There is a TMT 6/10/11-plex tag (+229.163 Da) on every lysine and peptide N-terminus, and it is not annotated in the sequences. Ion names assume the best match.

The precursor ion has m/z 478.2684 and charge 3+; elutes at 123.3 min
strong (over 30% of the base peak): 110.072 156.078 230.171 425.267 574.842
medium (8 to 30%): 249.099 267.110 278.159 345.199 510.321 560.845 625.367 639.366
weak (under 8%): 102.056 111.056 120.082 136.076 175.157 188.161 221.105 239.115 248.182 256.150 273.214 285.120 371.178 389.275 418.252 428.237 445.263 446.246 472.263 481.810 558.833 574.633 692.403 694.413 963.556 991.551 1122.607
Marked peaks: 156.078 [y1 +H], 285.120 [y2 +E], 425.267 [b3²⁺ +FKD], 481.810 [b4²⁺ +L], 510.321 [b5²⁺ +G], 574.842 [b6²⁺ +E], 639.366 [b7²⁺ +E], 267.110 [y2-H2O], 472.263 [precursor-H2O³⁺], 102.056 [imm(E)], 110.072 [imm(H)], 120.082 [imm(F)], 230.171 [tag ion]
Best hit: FKDLGEEH [very strong, 98%]
Mods: only the fixed ones
Elemental formula: C59[13C]8H103N13[15N]2O19
Theoretical neutral mass: 1431.7764 Da
Precursor mass error: +4.9 ppm
Explained intensity: 71%
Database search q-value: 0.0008
Specificity: one end was not made by the enzyme

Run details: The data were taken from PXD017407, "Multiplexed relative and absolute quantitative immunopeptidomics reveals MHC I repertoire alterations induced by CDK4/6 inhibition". The material is from Homo sapiens. The study develops a quantitative immunopeptidomics platform that uses heavy isotope-coded peptide MHC standards and TMT multiplexing to measure MHC class I peptide repertoire changes. Melanoma cell lines were treated with the CDK4/6 inhibitor palbociclib (1 or 10 µM, 72 h) or DMSO, with three biological replicates per condition pooled into TMT 6-plex runs; interferon-gamma stimulation was also profiled. The sample: strain: SK-MEL-28; material: cultured cells; extract: MHC class I immunoprecipitated peptides. Enzyme used for proteolysis: trypsin. Recorded with HCD fragmentation (instrument: Q Exactive HF).